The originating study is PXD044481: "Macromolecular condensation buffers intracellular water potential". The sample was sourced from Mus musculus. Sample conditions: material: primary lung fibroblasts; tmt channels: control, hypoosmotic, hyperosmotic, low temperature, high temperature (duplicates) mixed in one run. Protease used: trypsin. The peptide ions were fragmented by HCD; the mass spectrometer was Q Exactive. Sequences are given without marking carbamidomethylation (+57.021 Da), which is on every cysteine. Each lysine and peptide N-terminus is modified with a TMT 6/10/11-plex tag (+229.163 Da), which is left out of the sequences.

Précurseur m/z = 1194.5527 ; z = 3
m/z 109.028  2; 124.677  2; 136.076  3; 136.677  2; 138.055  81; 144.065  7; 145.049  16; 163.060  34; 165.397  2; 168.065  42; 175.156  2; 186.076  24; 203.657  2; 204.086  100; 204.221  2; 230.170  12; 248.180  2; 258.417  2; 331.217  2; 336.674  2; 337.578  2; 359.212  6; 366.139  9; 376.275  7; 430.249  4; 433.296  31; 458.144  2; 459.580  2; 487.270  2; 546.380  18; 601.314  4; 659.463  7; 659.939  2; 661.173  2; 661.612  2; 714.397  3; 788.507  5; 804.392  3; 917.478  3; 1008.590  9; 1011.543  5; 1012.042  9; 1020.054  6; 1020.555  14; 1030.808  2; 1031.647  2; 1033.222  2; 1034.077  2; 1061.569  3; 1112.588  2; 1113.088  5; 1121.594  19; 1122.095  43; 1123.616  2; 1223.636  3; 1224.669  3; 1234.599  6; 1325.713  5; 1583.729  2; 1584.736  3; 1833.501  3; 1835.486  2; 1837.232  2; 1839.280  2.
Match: EAGN[+1540.5285]ITTDGYEILGK picked at isotope +2
Confidence: probable
Calculated mass: 3578.6273 Da
Share of listed intensity explained: 76%
Cleavages seen: 13 of 14
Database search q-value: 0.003
Protein's organism: Mus musculus
Precursor neutral mass: 3580.636 Da (M+2 peak)
Labelled peaks:
- imm(Y), 136.08
- HexNAc fragment oxonium, 138.06
- HexNAc fragment oxonium, 144.07
- HexNAc-2H2O oxonium, 168.07
- HexNAc-H2O oxonium, 186.08
- HexNAc oxonium, 204.09
- intact tag, 230.17
- a1, 331.22
- b1, 359.21
- HexHexNAc oxonium, 366.14
- y1, 376.28
- b2, 430.25
- y2, 433.30
- b3, 487.27
- y3, 546.38
- b4, 601.31
- y4, 659.46
- b5, 714.40
- y5, 788.51
- y7, 1008.59
- Y0²⁺, 1020.05
- Y0²⁺+i, 1020.56
- Y1²⁺, 1121.59
- Y1²⁺+i, 1122.10
- y8, 1123.62
- y9, 1224.67
- y10, 1325.71